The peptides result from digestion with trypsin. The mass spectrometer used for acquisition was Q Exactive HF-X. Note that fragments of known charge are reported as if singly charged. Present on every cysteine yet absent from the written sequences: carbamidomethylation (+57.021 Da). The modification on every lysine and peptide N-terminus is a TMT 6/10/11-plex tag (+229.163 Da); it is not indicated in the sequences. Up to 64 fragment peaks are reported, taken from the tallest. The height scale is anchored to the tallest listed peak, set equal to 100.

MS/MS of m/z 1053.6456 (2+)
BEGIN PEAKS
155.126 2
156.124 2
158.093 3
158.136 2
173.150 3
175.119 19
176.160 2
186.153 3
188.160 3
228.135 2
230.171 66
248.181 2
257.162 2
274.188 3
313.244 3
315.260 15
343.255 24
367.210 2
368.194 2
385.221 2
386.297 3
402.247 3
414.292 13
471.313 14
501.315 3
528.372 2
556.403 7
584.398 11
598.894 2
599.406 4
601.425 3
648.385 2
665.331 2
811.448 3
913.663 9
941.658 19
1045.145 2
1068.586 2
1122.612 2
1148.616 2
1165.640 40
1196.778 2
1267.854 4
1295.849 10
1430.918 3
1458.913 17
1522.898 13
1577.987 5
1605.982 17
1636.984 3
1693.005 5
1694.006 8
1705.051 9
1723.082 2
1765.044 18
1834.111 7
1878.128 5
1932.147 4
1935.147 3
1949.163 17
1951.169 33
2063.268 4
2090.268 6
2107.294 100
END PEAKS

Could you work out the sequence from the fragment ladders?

The precursor has m/z 1053.6456 and charge 2+, which gives a neutral mass of 2105.277 Da.

Here is the y series, read from the C-terminus and starting from water plus a proton (19.018):
y1 175.119: +156.101 = R
y2 274.188: +99.069 = V
y3 402.247: +128.059 = Q
y4 501.315: +99.068 = V
y5 648.385: +147.070 = F
y6 811.448: +163.063 = Y
y? 1068.586: +257.138 = tentatively R + T, order unknown
y? 1165.640: +97.054 = P
y? 1522.898: +357.258 = K(+229.16)
y? 1693.005: +170.107 = tentatively A + V, or G + L/I, order unknown
The gap from the last y ion to the whole peptide (MH+) is 413.28, which corresponds to tentatively A + L/I, after taking off the terminal +229.16, order unknown

b-ion series, N-terminus onward, starting at 1.007 (a proton):
b1 343.255: +342.248 = L/I with the terminal +229.16
b2 414.292: +71.037 = A
b3 471.313: +57.021 = G
b4 584.398: +113.085 = L/I
b5 941.658: +357.260 = K(+229.16)
b? 1196.778: +255.120 = an unresolved gap
b? 1295.849: +99.071 = V
b? 1458.913: +163.064 = Y
b? 1605.982: +147.069 = F
b? 1705.051: +99.069 = V
From: last b ion; to: whole peptide (MH+ - H2O); difference: 383.22 = an unresolved gap

From b 1196.778, y 1068.586 and the neutral mass: 158.07 = tentatively A + S, or G + T, order unknown

Putting the steps together: LAGLKP<158.07>VYFVQVR. This is not a full sequence. L = Leu or Ile.

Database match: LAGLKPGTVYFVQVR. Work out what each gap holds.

GT weighs 158.069, for the gap of 158.07.
Total: 2105.277 Da calculated, 2105.277 Da from the precursor.

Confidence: 0.99
Assignments:
175.12  y1+
274.19  y2+
402.25  y3+
501.32  y4+
648.39  y5+
811.45  y6+
1068.59  y9+
1165.64  y10+
1522.90  y11+
1693.01  y13+
343.26  b1+
414.29  b2+
471.31  b3+
584.40  b4+
941.66  b5+
1196.78  b8+
598.89  b8++
1295.85  b9+
1458.91  b10+
1605.98  b11+
1705.05  b12+
158.09  y1-NH3+
257.16  y2-NH3+
385.22  y3-NH3+
1148.62  y10-NH3+
315.26  a1+
386.30  a2+
556.40  a4+
913.66  a5+
1267.85  a9+
1430.92  a10+
1577.99  a11+
1045.15  parent-NH3++
228.14  int. VQ
528.37  int. GLK
599.41  int. AGLK
665.33  int. PGTVYF
230.17  whole tag
1694.01  y13+ isotope